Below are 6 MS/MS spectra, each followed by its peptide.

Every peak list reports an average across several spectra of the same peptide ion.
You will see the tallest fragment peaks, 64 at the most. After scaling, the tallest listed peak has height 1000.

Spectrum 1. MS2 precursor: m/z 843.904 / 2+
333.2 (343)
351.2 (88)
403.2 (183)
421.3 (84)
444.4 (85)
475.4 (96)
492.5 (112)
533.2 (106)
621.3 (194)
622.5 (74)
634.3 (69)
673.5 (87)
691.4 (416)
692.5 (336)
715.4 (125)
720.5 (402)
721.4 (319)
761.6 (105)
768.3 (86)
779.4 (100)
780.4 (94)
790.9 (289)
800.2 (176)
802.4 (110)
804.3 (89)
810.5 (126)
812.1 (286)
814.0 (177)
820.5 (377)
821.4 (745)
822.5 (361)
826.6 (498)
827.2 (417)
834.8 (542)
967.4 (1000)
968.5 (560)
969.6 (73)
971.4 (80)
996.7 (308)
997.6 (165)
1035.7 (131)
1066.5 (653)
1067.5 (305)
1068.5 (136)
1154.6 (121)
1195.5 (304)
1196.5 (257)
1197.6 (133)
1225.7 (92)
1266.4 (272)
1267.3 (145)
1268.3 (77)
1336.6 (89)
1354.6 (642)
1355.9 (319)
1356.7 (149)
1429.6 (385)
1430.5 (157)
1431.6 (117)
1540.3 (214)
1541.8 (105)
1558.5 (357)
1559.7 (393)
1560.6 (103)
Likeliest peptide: KEYAEVFEGTAEWK
Chance of being right: 99%
Backbone bonds with an ion: 12 of 13
Peak labels:
967.4,y8
1066.5,y9
1354.6,b12
968.5,y8 M+1
834.8,precursor-18(2+)
691.4,y6
720.5,b6
1559.7,y13 M+1
1429.6,y12
820.5,y7
1558.5,y13
333.2,y2
996.7,b8
1067.5,y9 M+1
1195.5,y10
1266.4,y11
1196.5,y10 M+1
621.3,b5
403.2,b3-18
997.6,b8 M+1
1430.5,y12 M+1
1267.3,y11 M+1
715.4,y12(2+)
1154.6,b10
802.4,y7-18
533.2,y4
475.4,b4-17 or y8-18(2+)
1225.7,b11
1336.6,b12-18
421.3,b3
634.3,y5

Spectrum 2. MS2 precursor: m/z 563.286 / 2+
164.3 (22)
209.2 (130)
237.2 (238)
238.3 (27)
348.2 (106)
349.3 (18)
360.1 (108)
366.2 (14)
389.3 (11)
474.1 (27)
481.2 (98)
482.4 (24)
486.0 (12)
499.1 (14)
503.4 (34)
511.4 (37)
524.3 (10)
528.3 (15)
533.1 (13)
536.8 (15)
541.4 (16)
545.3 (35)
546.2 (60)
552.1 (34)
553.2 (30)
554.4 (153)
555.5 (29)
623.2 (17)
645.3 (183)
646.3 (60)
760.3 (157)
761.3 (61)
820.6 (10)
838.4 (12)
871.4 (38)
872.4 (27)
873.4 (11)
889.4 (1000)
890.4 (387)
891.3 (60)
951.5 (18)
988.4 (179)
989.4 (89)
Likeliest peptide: HVEDAANTLR
Chance of being right: 99%
Backbone bonds with an ion: 6 of 9
Peak labels:
889.4,y8
890.4,y8 M+1
237.2,b2
645.3,y6
988.4,y9
760.3,y7
554.4,precursor-18(2+)
209.2,a2
360.1,b7-18(2+)
348.2,b3-18
481.2,b4
989.4,y9 M+1
761.3,y7 M+1
646.3,y6 M+1
871.4,y8-18
503.4,y4
552.1,b5
482.4,b4 M+1
623.2,b6

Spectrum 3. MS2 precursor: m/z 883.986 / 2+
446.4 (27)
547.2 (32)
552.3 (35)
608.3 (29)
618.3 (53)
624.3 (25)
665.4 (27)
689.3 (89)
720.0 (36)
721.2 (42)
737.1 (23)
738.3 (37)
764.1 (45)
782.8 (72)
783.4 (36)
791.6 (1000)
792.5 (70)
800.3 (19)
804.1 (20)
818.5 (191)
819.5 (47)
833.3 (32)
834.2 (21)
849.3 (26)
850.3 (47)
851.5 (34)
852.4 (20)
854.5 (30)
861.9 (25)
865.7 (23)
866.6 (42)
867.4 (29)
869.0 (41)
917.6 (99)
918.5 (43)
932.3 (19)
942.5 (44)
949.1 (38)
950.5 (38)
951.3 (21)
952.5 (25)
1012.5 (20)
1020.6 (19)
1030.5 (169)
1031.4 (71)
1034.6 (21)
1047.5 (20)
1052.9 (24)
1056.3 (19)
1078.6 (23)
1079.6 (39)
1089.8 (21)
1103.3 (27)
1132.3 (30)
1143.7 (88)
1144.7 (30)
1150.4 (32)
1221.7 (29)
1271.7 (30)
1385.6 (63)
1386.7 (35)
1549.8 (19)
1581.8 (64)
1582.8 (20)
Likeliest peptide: GQPVNQILVEAATDIAK
Chance of being right: 99%
Backbone bonds with an ion: 11 of 16
Peak labels:
791.6,y15(2+)
818.5,y8
1030.5,y10
917.6,y9
689.3,y7
1143.7,y11
1031.4,y10 M+1
1581.8,y15
1385.6,y13
618.3,y6
850.3,b8
819.5,y8 M+1
918.5,y9 M+1
1386.7,y13 M+1
547.2,y5
833.3,b8-17
1144.7,y11 M+1
1271.7,y12
624.3,b6
1078.6,b10
834.2,b8-17 M+1
1012.5,y10-18
1582.8,y15 M+1
1549.8,b15
800.3,y8-18

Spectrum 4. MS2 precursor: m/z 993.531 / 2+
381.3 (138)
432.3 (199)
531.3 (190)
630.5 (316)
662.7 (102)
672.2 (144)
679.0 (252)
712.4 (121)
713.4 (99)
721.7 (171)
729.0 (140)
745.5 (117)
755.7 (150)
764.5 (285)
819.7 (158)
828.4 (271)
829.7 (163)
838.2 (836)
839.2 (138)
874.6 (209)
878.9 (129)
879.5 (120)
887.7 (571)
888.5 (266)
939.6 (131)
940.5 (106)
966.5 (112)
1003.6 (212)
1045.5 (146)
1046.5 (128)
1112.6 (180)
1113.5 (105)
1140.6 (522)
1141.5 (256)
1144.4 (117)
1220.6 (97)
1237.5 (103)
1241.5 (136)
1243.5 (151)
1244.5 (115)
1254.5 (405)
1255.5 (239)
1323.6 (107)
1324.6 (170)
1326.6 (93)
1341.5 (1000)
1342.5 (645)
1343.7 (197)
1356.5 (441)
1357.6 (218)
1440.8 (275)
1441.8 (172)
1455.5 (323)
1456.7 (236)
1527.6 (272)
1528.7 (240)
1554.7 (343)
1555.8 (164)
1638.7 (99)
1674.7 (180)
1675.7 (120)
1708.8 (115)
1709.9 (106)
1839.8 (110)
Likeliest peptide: IVVFSVSNHEEDVVTALK
Chance of being right: 99%
Backbone bonds with an ion: 14 of 17
Peak labels:
1341.5,y12
838.2,y15(2+)
1342.5,y12 M+1
887.7,y16(2+)
1140.6,y10
1356.5,b12
1254.5,y11
1554.7,b14
1455.5,b13
630.5,y6
764.5,y14(2+)
1440.8,y13
1527.6,y14
828.4,b8-18
1141.5,y10 M+1
679.0,b12(2+)
1528.7,y14 M+1
1255.5,y11 M+1
1456.7,b13 M+1
1357.6,b12 M+1
1003.6,y9
874.6,y8
432.3,y4
531.3,y5
1112.6,b10
1674.7,y15
1441.8,y13 M+1
1324.6,y12-17
1555.8,b14 M+1
1241.5,b11
1675.7,y15 M+1
745.5,y7
1708.8,b16-18
966.5,b9-17
1839.8,b17
1323.6,y12-18
1709.9,b16-18 M+1
1113.5,b10 M+1
1237.5,y11-17
1638.7,b15-17

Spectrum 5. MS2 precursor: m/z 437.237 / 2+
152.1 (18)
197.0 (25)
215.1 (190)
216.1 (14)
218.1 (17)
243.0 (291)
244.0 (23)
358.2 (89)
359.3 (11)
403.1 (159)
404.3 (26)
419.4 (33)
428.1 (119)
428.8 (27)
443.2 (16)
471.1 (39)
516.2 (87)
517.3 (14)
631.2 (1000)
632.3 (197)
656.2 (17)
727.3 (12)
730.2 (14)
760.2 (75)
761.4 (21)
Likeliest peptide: LEDLGQAK
Chance of being right: 99%
Backbone bonds with an ion: 6 of 7
Peak labels:
631.2,y6
243.0,b2
632.3,y6 M+1
215.1,a2
403.1,y4
428.1,precursor-18(2+)
358.2,b3
516.2,y5
760.2,y7
471.1,b4
404.3,y4 M+1
656.2,b6
218.1,y2
517.3,y5 M+1
727.3,b7
359.3,b3 M+1

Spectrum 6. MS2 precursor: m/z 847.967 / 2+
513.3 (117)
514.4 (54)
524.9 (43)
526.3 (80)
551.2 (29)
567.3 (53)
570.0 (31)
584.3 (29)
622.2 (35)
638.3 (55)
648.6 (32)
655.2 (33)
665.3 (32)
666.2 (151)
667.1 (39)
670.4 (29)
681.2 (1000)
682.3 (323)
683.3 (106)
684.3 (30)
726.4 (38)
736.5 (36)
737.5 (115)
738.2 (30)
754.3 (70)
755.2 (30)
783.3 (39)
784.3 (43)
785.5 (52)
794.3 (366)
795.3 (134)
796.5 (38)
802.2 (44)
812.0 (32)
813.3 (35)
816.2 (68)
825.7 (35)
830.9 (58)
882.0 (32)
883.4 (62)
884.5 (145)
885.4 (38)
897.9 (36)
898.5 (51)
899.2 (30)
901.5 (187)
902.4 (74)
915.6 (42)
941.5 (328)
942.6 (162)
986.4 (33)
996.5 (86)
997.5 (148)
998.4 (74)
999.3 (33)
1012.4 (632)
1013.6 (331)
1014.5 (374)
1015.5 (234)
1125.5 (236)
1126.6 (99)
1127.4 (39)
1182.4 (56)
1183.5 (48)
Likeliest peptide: LVDNGAIAFIPAPFLH
Chance of being right: 99%
Backbone bonds with an ion: 7 of 15
Peak labels:
681.2,y6
1012.4,y9
1014.5,b10
794.3,y7
1013.6,y9 M+1
941.5,y8
682.3,y6 M+1
1125.5,y10
1015.5,b10 M+1
901.5,b9
942.6,y8 M+1
666.2,b7-17
997.5,b10-17
884.5,b9-17
795.3,y7 M+1
513.3,y4
737.5,b8-17
1126.6,y10 M+1
996.5,b10-18
902.4,b9 M+1
998.4,b10-17 M+1
754.3,b8
883.4,b9-18
514.4,y4 M+1
667.1,b7-17 M+1
885.4,b9-17 M+1
655.2,a7
665.3,b7-18
755.2,b8 M+1
584.3,y5

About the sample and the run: Source organism: Escherichia coli. How were the ions fragmented? By CID. Fragment masses are of low resolution, good to about 0.5 m/z.